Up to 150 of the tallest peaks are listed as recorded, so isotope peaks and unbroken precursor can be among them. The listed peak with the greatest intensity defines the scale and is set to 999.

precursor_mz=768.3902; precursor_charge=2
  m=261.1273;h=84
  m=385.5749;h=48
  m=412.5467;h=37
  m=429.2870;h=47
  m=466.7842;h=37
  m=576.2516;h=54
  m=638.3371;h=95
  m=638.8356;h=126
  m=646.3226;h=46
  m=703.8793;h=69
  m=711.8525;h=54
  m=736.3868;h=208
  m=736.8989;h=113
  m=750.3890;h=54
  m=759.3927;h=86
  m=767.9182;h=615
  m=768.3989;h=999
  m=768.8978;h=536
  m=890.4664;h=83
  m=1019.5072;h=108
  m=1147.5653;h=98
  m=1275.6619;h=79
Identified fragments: 890.4664 is y9 | 1019.5072 is y10 | 1147.5653 is y11 | 1275.6619 is y12 | 638.3371 is y12++ | 711.8525 is y13++ | 261.1273 is b2 | 646.3226 is b5 | 759.3927 is precursor-H2O++ | 768.3989 is precursor++ | 638.8356 is y12++ isotope | 768.8978 is precursor++ isotope
Candidates:
#1 LM[Oxidation]KQEGQSGVSEVK: 90%
Molecular formula: C63H110N18O24S; Monoisotopic mass: 1534.7661 Da; Explained intensity: 65%; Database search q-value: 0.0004; Protein's organism: Myxococcus xanthus; Observed mass: 1534.766 Da

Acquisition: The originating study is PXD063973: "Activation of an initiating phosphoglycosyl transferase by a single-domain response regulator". Source species: Myxococcus xanthus DK 1622. Sample details: strain: DK1622 background; material: cells. The digest was prepared with trypsin. Fragmentation: HCD; instrument: Orbitrap Exploris 480.